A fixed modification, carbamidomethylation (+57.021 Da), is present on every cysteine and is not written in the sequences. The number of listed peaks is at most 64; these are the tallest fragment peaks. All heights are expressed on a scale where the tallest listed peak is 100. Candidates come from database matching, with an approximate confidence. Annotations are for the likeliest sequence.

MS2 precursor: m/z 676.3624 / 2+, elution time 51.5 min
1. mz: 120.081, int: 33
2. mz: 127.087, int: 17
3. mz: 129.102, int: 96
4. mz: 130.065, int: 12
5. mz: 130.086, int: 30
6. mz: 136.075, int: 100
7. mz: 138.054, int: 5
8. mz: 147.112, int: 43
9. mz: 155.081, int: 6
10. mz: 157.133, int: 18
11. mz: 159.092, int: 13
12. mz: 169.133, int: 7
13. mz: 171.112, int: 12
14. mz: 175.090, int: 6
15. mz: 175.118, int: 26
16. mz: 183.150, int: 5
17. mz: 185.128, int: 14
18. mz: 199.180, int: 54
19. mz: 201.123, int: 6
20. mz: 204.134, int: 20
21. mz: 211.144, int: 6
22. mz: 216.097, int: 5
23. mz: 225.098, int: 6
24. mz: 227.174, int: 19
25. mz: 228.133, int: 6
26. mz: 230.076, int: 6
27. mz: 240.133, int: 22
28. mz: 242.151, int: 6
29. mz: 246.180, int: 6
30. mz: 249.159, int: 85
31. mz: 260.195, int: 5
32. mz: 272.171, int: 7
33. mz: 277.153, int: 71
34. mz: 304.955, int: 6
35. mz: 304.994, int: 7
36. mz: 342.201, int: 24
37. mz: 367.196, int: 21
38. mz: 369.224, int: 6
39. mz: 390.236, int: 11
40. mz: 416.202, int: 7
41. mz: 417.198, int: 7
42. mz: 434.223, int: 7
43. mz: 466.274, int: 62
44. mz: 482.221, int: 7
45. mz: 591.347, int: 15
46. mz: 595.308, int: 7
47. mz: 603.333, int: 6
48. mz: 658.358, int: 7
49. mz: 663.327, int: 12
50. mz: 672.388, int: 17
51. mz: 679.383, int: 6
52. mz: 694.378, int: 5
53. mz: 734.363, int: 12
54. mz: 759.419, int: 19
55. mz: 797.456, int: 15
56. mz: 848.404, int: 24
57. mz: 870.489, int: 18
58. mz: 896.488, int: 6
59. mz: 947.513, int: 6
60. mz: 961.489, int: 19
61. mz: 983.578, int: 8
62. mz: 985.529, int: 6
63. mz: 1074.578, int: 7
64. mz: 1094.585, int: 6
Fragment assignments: 120.081 -> immonium F; 129.102 -> y1-H2O; 130.086 -> y1-NH3; 136.075 -> immonium Y; 147.112 -> y1; 204.134 -> y2; 240.133 -> b2-H2O; 367.196 -> y3; 482.221 -> y4; 595.308 -> y5; 658.358 -> b6; 694.378 -> y6; 947.513 -> y9; 985.529 -> b9; 1094.585 -> y10
Proposed peptide: KEFGPVVIDYGK
How sure: secure, 99%
Elemental formula: C64H98N14O18; Monoisotopic mass: 1350.7184 Da; Protein match: Cytoplasmic dynein 1 heavy chain 1 (Dync1h1, Q9JHU4); Protein positions: 1098-1109; Taxon: Mus musculus; Measured neutral mass: 1350.710 Da; Order not fixed by the main ion series: K1-E2, G4-V6

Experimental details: The sample comes from Mus musculus. Conditions of this sample: material: male germ cells; fraction: fraction 3. Peptides were produced with trypsin as the protease. Data were collected with HCD fragmentation on Q Exactive HF.